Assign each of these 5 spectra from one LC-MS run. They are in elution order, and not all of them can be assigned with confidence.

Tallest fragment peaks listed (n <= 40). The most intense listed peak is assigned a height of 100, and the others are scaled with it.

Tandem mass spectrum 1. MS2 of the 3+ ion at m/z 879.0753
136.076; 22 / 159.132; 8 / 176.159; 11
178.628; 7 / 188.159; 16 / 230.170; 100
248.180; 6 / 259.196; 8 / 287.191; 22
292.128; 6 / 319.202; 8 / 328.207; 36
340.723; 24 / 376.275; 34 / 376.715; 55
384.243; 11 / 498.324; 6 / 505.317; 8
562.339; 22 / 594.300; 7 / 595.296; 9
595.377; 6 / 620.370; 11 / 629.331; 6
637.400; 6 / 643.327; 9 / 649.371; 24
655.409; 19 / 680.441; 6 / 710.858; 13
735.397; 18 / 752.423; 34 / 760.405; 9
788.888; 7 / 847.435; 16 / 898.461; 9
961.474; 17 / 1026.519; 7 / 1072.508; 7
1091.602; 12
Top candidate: (tmt)-GPPRN(deam)Y(ph)QQNYQNSESGEK(tmt)
Probability correct: 65%
Competing matches: (tmt)-GPPRNYQQNYQNS(ph)ESGEK(tmt) as its M+1 isotope (confidence 20%)
Peak assignments for the leading candidate:
mz,ion
136.076,imm(Y)
230.170,whole tag
259.196,a1
287.191,b1
292.128,internal YQ
319.202,b4 2+
376.275,y1
376.715,b5 2+
384.243,b2
505.317,y2
562.339,y3
620.370,b4-NH3
637.400,b4
649.371,y4
735.397,b5-NH3
752.423,b5
760.405,y5-H2O
847.435,y6-H2O
961.474,y7-H2O

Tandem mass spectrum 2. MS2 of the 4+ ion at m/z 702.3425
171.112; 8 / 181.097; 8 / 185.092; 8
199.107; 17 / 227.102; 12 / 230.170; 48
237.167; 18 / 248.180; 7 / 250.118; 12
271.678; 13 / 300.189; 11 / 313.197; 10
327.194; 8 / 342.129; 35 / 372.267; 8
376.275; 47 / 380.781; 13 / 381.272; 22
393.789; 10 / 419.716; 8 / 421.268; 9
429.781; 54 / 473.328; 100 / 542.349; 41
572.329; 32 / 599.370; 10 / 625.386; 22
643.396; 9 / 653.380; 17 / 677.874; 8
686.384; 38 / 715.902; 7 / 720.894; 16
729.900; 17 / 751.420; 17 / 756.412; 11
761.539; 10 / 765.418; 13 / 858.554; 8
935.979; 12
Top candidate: (tmt)-RK(tmt)N(deam)S(ph)TDLDSAPEDPTS(ph)PK(tmt)
Probability correct: 70%
Peak assignments:
mz,ion
171.112,internal PT-CO
181.097,internal PT-H2O
199.107,internal PT
227.102,internal PE
230.170,whole tag
237.167,y2 2+
271.678,y3-H3PO4 2+
342.129,internal PED
372.267,b2 2+
376.275,y1
419.716,y5 2+
421.268,b3-NH3 2+
429.781,b3 2+
473.328,y2
542.349,y3-H3PO4
572.329,b6-H3PO4 2+
643.396,y4-H3PO4
686.384,b8-H3PO4 2+
729.900,b9-H3PO4 2+
765.418,b10-H3PO4 2+
858.554,b3
935.979,b13-H3PO4 2+

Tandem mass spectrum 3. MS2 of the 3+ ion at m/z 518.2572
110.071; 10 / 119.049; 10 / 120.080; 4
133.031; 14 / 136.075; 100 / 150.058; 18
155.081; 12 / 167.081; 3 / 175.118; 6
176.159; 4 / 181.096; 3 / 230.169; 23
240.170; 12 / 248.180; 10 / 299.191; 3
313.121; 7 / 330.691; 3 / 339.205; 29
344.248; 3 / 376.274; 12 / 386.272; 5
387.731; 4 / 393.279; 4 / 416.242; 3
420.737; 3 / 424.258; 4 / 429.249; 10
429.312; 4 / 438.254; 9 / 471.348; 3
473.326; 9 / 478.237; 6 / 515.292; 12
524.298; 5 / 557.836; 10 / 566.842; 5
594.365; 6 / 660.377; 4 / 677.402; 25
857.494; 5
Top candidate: (tmt)-RAHT(ph)PTPGIYM
Probability correct: 30%
Peak assignments:
mz,ion
110.071,imm(H)
136.075,imm(Y)
150.058,y1
155.081,internal PG
230.169,whole tag
313.121,y2
339.205,b4-H3PO4 2+
386.272,b1
387.731,b5-H3PO4 2+
429.312,a2
438.254,b6-H3PO4 2+
478.237,b6-H2O 2+
515.292,b8-H3PO4 2+
594.365,b3
677.402,b4-H3PO4

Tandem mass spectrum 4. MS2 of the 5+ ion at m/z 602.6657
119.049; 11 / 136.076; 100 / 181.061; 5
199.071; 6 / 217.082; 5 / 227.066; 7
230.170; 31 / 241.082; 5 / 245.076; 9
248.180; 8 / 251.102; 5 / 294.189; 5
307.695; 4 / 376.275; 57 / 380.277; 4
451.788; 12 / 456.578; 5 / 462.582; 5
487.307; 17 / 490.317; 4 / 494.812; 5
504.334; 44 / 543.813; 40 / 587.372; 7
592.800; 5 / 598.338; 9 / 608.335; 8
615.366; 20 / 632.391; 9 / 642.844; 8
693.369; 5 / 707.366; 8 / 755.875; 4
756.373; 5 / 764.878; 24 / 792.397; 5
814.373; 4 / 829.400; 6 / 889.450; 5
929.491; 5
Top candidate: (tmt)-K(tmt)SLDS(ph)DES(ph)EDEEDDYQQK(tmt) as its M+2 isotope
Probability correct: 40%
Competing matches: (tmt)-K(tmt)SLDS(ph)DESEDEEDDY(ph)QQK(tmt) as its M+2 isotope (confidence 35%)
Peak assignments for the leading candidate:
mz,ion
136.076,imm(Y)
217.082,internal DE-CO
227.066,internal DE-H2O
230.170,whole tag
245.076,internal DE
376.275,y1
451.788,b4 2+
487.307,y2-NH3
504.334,y2
543.813,b6-H3PO4 2+
592.800,b6 2+
608.335,b7-H3PO4 2+
615.366,y3-NH3
632.391,y3

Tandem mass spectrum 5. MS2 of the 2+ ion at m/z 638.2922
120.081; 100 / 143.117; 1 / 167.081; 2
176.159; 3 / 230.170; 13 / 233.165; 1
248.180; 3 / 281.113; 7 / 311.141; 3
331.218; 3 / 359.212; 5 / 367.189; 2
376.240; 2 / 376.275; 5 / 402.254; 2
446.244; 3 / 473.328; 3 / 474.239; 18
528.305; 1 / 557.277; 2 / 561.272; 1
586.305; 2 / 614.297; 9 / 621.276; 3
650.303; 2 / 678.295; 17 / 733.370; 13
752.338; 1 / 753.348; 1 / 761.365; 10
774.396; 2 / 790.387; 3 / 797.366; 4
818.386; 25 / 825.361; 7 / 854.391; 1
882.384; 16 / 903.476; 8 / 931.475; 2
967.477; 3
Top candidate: (tmt)-EDM(ox)GFGLFD
Probability correct: 99%
Peak assignments:
mz,ion
120.081,imm(F)
230.170,whole tag
281.113,y2
331.218,a1
359.212,b1
446.244,a2
474.239,b2
557.277,b3-CH4SO
614.297,b4-CH4SO
621.276,b3
650.303,a4
678.295,b4
761.365,b5-CH4SO
797.366,a5
818.386,b6-CH4SO
825.361,b5
854.391,a6
882.384,b6
931.475,b7-CH4SO

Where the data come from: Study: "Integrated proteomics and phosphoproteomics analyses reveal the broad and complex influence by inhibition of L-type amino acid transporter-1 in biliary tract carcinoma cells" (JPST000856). The biological material was derived from Homo sapiens. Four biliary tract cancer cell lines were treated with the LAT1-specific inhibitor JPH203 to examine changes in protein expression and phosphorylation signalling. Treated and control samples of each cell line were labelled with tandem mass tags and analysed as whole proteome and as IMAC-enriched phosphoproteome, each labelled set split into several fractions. Recorded for this sample: strain: KKU-100; material: biliary tract cancer cells; extract: IMAC phosphopeptide enrichment. Proteolysis was carried out with trypsin. Note that the instrument was Q Exactive.